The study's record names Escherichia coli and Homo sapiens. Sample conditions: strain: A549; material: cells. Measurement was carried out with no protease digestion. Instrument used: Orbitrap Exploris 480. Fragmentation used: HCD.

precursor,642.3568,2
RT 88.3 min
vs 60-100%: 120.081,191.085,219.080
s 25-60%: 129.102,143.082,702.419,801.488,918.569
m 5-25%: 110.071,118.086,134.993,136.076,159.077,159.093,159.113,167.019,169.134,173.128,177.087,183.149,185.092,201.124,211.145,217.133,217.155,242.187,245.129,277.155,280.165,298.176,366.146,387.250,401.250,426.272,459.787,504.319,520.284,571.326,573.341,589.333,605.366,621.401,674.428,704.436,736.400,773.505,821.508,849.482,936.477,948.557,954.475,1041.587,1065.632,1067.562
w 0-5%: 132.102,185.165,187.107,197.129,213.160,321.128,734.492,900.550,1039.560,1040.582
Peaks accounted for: {"118.086": "y1", "217.155": "y2", "621.401": "y5", "734.492": "y6", "821.508": "y7", "918.569": "y8", "459.787": "y8^2", "1065.632": "y9", "219.080": "b2", "366.146": "b3", "954.475": "b8", "1067.562": "b9", "900.550": "y8-H2O", "936.477": "b8-H2O", "191.085": "a2", "1039.560": "a9", "173.128": "internal SL-CO", "185.092": "internal PS", "185.165": "internal LV-CO", "201.124": "internal SL", "213.160": "internal LV", "217.133": "internal FP-CO", "242.187": "internal LK", "245.129": "internal FP", "277.155": "internal YL", "280.165": "internal PSL-H2O", "298.176": "internal PSL", "426.272": "internal PSLK", "504.319": "internal KYLV", "589.333": "internal PSLKY", "702.419": "internal PSLKYL", "120.081": "Imm-F", "136.076": "Imm-Y"}
Call: SMFPSLKYLVV [high]
PTMs: none; Intensity explained: 63%; Bond coverage: 8 of 10; From protein: Tubulin-specific chaperone E (TBCE, Q15813); Residues: 304-314; Species: Homo sapiens; Measured neutral mass: 1282.699 Da; Stretches of unproven order: S1-M2, K7-Y8